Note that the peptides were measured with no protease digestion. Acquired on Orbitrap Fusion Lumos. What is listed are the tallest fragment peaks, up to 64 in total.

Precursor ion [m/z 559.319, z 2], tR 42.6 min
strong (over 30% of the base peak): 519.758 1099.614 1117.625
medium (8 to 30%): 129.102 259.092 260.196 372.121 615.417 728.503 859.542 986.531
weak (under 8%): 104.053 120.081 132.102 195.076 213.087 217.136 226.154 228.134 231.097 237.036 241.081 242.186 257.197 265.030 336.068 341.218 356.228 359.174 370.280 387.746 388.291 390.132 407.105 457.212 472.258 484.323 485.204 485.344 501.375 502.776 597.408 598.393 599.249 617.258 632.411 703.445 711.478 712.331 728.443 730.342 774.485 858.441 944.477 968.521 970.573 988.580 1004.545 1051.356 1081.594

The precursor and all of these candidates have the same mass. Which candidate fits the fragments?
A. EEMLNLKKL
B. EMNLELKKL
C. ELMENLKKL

(A)
For the b and y ions, the match counts are 14 for A, 9 for B and 10 for C.

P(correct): 99%
Peak assignments: 104.05 -> imm. M, 132.10 -> y1+, 231.10 -> a2+, 241.08 -> b2-H2O+, 242.19 -> y2-H2O+, 259.09 -> b2+, 260.20 -> y2+, 341.22 -> int LNL, 356.23 -> int NLK, 359.17 -> int MLN, 370.28 -> y3-H2O+, 372.12 -> b3-H2O+, 388.29 -> y3+, 390.13 -> b3+, 472.26 -> int MLNL, 484.32 -> int NLKK, 485.20 -> b4-H2O+, 501.38 -> y4+, 598.39 -> y5-NH3+, 599.25 -> b5-H2O+, 615.42 -> y5+, 617.26 -> b5+, 711.48 -> y6-NH3+, 712.33 -> b6-H2O+, 728.50 -> y6+, 730.34 -> b6+, 858.44 -> b7+, 859.54 -> y7+, 968.52 -> b8-H2O+, 970.57 -> y8-H2O+, 986.53 -> b8+, 988.58 -> y8+, 1117.63 -> parent+